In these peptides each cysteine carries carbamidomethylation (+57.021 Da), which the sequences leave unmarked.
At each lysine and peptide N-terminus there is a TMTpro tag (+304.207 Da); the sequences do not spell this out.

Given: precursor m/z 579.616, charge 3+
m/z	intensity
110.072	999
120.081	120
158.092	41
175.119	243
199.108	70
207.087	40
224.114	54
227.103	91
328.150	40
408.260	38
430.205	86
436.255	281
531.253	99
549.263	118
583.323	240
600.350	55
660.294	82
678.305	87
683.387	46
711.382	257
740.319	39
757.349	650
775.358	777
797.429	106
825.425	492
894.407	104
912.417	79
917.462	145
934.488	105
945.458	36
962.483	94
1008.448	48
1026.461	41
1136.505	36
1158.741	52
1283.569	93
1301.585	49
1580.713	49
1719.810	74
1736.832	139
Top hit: not identified

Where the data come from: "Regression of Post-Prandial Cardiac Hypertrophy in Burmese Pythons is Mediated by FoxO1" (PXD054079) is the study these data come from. This sample is of Python bivittatus origin. Sample details: material: heart ventricle tissue; mixed: pooled feeding timepoints (TMT multiplex). The proteins were cleaved with trypsin. The instrument used was Q Exactive HF-X. Multiply charged fragments may be listed at their singly charged m/z, since the data were charge-deconvoluted.